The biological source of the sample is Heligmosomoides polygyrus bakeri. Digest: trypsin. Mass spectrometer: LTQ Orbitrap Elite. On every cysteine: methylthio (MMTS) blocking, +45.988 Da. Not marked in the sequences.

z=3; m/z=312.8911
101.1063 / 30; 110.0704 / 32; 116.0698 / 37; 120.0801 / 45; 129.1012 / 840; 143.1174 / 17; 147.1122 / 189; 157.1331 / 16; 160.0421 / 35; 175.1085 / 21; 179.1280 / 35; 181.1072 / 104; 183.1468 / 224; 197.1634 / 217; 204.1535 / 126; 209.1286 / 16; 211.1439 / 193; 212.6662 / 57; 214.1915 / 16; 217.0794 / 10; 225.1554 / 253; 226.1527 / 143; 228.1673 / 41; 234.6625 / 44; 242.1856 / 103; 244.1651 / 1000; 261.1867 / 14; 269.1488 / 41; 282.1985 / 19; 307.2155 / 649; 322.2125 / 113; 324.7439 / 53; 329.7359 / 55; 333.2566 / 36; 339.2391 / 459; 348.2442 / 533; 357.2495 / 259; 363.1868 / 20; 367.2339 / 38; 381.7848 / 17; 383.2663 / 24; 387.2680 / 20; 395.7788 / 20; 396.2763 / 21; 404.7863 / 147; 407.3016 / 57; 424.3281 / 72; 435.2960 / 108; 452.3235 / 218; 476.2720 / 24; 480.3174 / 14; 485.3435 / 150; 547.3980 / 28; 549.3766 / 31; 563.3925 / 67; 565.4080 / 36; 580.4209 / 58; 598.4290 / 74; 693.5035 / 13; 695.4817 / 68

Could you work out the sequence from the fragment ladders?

In neutral form, the 3+ precursor at m/z 312.8911 has a mass of 935.651 Da.

y series, reading in from the C-terminus, initial value water plus a proton (19.018):
y1 147.1122: +128.0944 = K
y2 244.1651: +97.0529 = P
y3 357.2495: +113.0844 = L/I
y4 485.3435: +128.0940 = K
y5 598.4290: +113.0855 = L/I
y6 695.4817: +97.0527 = P
From: last y ion; to: whole peptide (MH+); difference: 241.18 = a gap that fits K + L/I (order open)

b ions, from the N-terminus, starting at a proton (1.007):
b2 242.1856: +241.1783 = a gap that fits K + L/I (order open)
b3 339.2391: +97.0535 = P
b4 452.3235: +113.0844 = L/I
b5 580.4209: +128.0974 = K
b6 693.5035: +113.0826 = L/I
Between the last b ion and the whole peptide (MH+ - H2O): 225.14 = a gap that fits K + P (order open)

So far the sequence reads {241.1783}PLKLPK, with masses in place of the unread parts. L = Leu or Ile.

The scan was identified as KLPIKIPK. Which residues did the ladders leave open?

Gap 241.1783 -> KL (241.179)
Its calculated mass is 935.653 Da, and the precursor gives 935.651.

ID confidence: 0.99
Peak annotations: 147.1122: y(1), 244.1651: y(2), 357.2495: y(3), 179.1280: y(3)++, 485.3435: y(4), 598.4290: y(5), 695.4817: y(6), 348.2442: y(6)++, 404.7863: y(7)++, 242.1856: b(2), 339.2391: b(3), 452.3235: b(4), 580.4209: b(5), 693.5035: b(6), 395.7788: b(7)++, 129.1012: y(1)-H2O, 226.1527: y(2)-H2O, 234.6625: y(4)-NH3++, 396.2763: y(7)-NH3++, 322.2125: b(3)-NH3, 435.2960: b(4)-NH3, 563.3925: b(5)-NH3, 282.1985: b(5)-NH3++, 387.2680: b(7)-NH3++, 101.1063: a(1), 214.1915: a(2), 424.3281: a(4), 307.2155: p-NH3+++, 211.1439: int LP, 549.3766: int PIKIP